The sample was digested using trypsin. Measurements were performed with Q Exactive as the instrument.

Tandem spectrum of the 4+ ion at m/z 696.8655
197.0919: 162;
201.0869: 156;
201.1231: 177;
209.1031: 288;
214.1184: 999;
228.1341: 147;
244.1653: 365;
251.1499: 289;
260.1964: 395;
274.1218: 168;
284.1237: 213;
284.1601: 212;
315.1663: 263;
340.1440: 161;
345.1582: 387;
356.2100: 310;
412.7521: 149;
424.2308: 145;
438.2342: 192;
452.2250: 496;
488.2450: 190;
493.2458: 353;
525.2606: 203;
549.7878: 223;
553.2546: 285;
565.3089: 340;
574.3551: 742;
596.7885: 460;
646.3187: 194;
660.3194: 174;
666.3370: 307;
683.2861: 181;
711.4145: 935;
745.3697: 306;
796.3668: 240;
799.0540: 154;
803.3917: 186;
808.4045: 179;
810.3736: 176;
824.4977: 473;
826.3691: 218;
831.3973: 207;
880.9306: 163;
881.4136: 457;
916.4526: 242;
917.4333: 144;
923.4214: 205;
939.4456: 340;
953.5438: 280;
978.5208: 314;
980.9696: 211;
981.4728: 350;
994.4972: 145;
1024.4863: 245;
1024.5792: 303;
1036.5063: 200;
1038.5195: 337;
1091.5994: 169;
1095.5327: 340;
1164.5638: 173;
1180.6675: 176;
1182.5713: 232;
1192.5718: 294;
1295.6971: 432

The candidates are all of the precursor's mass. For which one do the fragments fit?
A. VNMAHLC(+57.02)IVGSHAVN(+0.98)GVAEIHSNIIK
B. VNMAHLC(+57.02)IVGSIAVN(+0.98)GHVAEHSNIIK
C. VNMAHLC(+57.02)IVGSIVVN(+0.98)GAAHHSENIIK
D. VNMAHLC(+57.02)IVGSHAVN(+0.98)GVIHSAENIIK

Which one? A, VNMAHLC(+57.02)IVGSHAVN(+0.98)GVAEIHSNIIK.

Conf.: high
Peak assignments: 260.20: y2 +IK, 244.17: y4(2+) +NI, 574.36: y5 +S, 711.41: y6 +H, 356.21: y6(2+), 824.50: y7 +I, 412.75: y7(2+), 953.54: y8 +E, 1024.58: y9 +A, 1180.67: y11 +GV, 1295.70: y12 +N(+0.98), 214.12: b2 +VN, 345.16: b3 +M, 553.25: b5 +AH, 666.34: b6 +L, 826.37: b7 +C(+57.02), 939.45: b8 +I, 1038.52: b9 +V, 1095.53: b10 +G, 1182.57: b11 +S, 660.32: b12(2+) +H, 745.37: b14(2+) +AV, 831.40: b16(2+) +N(+0.98)G, 880.93: b17(2+) +V, 916.45: b18(2+) +A, 980.97: b19(2+) +E, 197.09: b2-NH3, 1164.56: b11-H2O, 525.26: a5, 201.09: AE internal, 209.10: AH internal, 228.13: NI internal, 251.15: HL internal, 274.12: LC(+57.02) internal, 315.17: SNI internal, 340.14: MAH internal, 452.23: IHSN internal, 981.47: b19(2+) M+1